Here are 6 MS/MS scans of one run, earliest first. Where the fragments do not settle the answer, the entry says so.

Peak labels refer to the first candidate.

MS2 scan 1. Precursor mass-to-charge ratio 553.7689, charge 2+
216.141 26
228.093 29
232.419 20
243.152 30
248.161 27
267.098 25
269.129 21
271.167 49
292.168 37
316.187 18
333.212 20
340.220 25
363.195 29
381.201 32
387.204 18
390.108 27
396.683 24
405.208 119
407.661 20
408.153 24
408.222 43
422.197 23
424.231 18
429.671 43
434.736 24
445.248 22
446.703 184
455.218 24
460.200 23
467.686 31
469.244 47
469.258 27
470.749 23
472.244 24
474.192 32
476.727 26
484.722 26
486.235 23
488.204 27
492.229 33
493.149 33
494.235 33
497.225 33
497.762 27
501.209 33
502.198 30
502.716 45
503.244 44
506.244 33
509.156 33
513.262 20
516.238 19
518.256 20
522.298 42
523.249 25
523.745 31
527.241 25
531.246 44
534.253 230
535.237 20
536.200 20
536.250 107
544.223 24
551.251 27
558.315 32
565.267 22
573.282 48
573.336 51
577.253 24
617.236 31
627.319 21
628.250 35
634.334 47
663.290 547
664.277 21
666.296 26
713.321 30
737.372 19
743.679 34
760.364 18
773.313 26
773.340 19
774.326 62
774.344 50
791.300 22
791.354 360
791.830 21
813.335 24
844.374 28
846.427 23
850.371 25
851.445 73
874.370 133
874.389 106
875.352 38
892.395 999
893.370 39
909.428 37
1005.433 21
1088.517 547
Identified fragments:
ion	m/z
y7	892.395
y5	663.290
y6	791.354
y4	534.253
y7++	446.703
y3	405.208
y7-H2O	874.389
y6-NH3	774.326
b5	573.282
y8++	503.244
y8-H2O++	494.235
y6-H2O	773.340
y4-H2O	516.238
y3-H2O	387.204
b3	316.187
Sequence: TLTQEETER 99%
Theoretical neutral mass: 1105.5251 Da | Mass error: -1.7 ppm | Measured neutral mass: 1105.523 Da

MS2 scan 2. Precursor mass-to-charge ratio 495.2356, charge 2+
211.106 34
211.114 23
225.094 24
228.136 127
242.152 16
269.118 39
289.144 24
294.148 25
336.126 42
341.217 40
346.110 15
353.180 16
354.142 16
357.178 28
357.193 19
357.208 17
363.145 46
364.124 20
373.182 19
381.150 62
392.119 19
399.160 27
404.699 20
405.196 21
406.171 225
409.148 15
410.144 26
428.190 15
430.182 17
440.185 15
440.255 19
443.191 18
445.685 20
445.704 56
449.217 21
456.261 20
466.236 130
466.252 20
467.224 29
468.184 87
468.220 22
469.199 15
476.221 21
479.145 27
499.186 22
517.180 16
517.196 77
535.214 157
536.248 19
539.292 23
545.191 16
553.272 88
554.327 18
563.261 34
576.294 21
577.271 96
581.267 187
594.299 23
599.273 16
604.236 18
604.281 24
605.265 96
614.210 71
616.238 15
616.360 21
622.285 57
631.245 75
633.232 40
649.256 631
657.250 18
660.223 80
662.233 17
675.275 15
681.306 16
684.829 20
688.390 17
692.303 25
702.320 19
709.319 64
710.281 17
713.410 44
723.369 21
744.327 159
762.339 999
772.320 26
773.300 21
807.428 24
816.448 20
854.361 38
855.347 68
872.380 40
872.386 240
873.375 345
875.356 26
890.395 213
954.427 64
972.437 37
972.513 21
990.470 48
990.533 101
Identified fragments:
ion	m/z
y6	762.339
y5	649.256
y7-NH3	873.375
y7-H2O	872.386
y3	406.171
y7	890.395
y6-H2O	744.327
y4	535.214
b2	228.136
int. NEHS	468.184
y4-H2O	517.196
y5-H2O	631.245
int. NEH	381.150
y7++	445.704
b3	341.217
b2-NH3	211.106
int. LNE	357.178
b7++	404.699
int. QL	242.152
int. EHS	354.142
Sequence: VQLNEHSY 99%
Theoretical neutral mass: 988.4614 Da | Mass error: -4.8 ppm | Measured neutral mass: 988.457 Da

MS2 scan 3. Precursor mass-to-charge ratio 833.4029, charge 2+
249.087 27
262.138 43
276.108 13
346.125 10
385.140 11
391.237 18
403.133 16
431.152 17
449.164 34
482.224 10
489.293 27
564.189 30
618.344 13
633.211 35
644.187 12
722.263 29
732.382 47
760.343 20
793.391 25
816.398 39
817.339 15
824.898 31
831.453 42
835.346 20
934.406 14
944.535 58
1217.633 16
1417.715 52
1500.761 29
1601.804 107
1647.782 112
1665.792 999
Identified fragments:
ion	m/z
precursor	1665.792
y8	944.535
y13	1417.715
y6	732.382
y2	262.138
y7	831.453
b6-H2O	633.211
b4	449.164
precursor-NH3++	824.898
b5	564.189
y14-H2O	1500.761
b7	722.263
y4	489.293
b2	249.087
b14++	760.343
b8	835.346
b4-H2O	431.152
y11	1217.633
b8-H2O	817.339
b9	934.406
y5	618.344
Sequence: M[Oxidation]TAEDSALVNEVKDK 99%
Theoretical neutral mass: 1664.7927 Da | Mass error: -0.9 ppm | Measured neutral mass: 1664.791 Da

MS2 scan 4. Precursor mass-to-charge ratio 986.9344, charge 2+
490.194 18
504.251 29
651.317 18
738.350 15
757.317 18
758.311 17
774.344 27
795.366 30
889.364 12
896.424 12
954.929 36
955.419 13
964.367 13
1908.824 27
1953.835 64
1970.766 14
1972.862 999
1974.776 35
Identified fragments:
ion	m/z
precursor	1972.862
precursor-CH4SO++	954.929
y7	795.366
y4	504.251
b8	774.344
y5	651.317
b8-NH3	757.317
b5	490.194
y6	738.350
y8	896.424
b9	889.364
Sequence: LGM[Oxidation]GDGNLDTSTGSFSQNR 90%
Theoretical neutral mass: 1971.8592 Da | Mass error: -2.5 ppm | Measured neutral mass: 1971.854 Da

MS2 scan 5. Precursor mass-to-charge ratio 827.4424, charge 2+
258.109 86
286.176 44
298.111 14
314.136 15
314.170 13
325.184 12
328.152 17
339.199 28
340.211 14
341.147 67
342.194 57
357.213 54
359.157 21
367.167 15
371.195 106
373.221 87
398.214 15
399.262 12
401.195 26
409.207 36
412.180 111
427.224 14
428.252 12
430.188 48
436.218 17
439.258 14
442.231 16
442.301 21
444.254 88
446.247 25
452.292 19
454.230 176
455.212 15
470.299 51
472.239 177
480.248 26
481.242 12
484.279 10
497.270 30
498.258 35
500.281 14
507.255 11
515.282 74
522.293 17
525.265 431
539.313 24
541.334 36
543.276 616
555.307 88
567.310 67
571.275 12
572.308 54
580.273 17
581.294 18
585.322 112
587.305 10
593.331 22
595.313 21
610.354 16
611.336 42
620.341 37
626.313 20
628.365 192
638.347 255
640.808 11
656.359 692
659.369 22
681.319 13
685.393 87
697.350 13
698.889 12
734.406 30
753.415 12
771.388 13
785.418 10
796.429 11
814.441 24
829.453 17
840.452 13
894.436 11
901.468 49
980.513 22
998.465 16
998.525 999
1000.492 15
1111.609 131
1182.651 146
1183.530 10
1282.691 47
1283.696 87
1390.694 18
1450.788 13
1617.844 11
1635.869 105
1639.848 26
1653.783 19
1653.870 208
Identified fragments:
ion	m/z
y9	998.525
b7	656.359
b6	543.276
b6-H2O	525.265
b7-H2O	638.347
precursor	1653.870
a7	628.365
b5	472.239
b5-H2O	454.230
y11	1182.651
y10	1111.609
b4	371.195
y4	444.254
y6	685.393
y12	1283.696
y3	373.221
b3	258.109
a6	515.282
int. ALTA	357.213
y5	572.308
y8	901.468
int. ALT	286.176
y14++	734.406
y7	814.441
y9-H2O	980.513
int. PSELQA	626.313
y8-H2O++	442.231
int. PSE	314.136
y4-NH3	427.224
b9	840.452
y14-NH3	1450.788
b8	753.415
int. LTAL	399.262
y13++	698.889
y7-H2O	796.429
Sequence: ADALTALPSELQAPTR 99%
Theoretical neutral mass: 1652.8733 Da | Mass error: -1.9 ppm | Measured neutral mass: 1652.870 Da

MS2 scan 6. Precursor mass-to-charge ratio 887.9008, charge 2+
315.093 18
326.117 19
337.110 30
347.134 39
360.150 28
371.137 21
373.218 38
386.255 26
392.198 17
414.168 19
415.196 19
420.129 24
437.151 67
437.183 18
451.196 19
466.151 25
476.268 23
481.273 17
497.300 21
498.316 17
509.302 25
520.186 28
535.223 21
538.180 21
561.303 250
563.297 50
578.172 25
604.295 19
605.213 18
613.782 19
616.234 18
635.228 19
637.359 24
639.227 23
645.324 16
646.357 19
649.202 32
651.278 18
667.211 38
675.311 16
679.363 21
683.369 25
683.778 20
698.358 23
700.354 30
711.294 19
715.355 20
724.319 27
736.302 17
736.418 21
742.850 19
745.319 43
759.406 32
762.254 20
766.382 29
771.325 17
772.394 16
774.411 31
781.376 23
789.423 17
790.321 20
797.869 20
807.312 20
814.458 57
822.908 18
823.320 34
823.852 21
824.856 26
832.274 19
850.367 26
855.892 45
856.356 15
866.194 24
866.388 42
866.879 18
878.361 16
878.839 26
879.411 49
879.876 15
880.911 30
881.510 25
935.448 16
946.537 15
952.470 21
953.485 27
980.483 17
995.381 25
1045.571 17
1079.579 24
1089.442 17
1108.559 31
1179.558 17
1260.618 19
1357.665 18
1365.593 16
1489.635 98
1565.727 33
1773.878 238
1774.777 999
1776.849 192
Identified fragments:
ion	m/z
precursor	1774.777
y5	561.303
precursor-CH4SO++	855.892
b6	667.211
b8	823.320
b6-H2O	649.202
y10	1108.559
b5-H2O	578.172
a6	639.227
y8	952.470
y7	789.423
y7-NH3	772.394
y8-NH3	935.448
Sequence: EMGMM[Oxidation]AGVYDIPGIM[Oxidation]K 65%; alternatively EMGM[Oxidation]MAGVYDIPGIM[Oxidation]K 15%; alternatively EM[Oxidation]GMMAGVYDIPGIM[Oxidation]K 5%
Measured neutral mass: 1773.787 Da

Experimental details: Taxon: Akkermansia muciniphila ATCC BAA-835. Sample details: strain: ATCC BAA-835; treatment: monoculture; medium: BHI base medium; material: cell pellet; time: 24 h. Protease: trypsin. For these measurements the instrument was timsTOF Pro.